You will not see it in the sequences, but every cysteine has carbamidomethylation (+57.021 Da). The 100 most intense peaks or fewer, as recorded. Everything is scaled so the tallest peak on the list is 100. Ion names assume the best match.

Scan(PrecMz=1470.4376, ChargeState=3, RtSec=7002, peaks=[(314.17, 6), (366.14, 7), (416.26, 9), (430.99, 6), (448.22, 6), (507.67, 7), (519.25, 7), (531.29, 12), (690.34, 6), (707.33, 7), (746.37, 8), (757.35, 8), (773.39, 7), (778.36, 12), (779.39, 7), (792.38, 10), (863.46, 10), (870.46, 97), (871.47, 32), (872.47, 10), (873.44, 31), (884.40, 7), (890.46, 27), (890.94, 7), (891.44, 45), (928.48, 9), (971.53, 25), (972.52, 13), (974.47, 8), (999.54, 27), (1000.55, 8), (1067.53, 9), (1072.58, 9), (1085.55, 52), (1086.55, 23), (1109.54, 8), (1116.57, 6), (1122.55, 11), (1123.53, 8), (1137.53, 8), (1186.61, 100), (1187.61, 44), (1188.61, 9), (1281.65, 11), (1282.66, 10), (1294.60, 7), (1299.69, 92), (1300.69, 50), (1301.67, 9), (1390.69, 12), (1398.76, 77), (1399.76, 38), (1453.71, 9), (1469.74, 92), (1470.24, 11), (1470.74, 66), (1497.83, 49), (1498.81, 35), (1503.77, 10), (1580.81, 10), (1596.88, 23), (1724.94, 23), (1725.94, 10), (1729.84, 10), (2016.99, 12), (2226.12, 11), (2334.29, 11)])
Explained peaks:
416.26 y3+ +QLR
531.29 y4+ +D
870.46 y7+ +PLE
971.53 y8+ +T
1085.55 y9+ +N
1186.61 y10+ +T
1299.69 y11+ +L
1398.76 y12+ +V
1497.83 y13+ +V
1596.88 y14+ +V
1724.94 y15+ +Q
314.17 b3+ +LAE
890.46 b8+
1067.53 y9-H2O+
1281.65 y11-H2O+
999.54 y18-H2O++
1301.67 y23-NH3++
773.39 b7-H2O+
873.44 b8-NH3+
871.47 y7+ M+1
872.47 y7+ M+2
1086.55 y9+ M+1
1187.61 y10+ M+1
1188.61 y10+ M+2
1282.66 y11-H2O+ M+1
1300.69 y11+ M+1
1399.76 y12+ M+1
1725.94 y15+ M+1
Sequences that fit:
1) LAELNSYVPVTAYTGPLVEDFLSGFQVVVLTNTPLEDQLR at M+1	85%
2) another sequence or form	15%
Modified residues: none
Monoisotopic mass: 4407.2890 Da
Share of listed intensity explained: 63%
Stretches of unproven order: L1-E3, L4-V8, P9-F25, P34-E36, Q38-R40

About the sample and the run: Species of origin: Homo sapiens. Proteolysis: trypsin. The spectra were recorded with HCD fragmentation.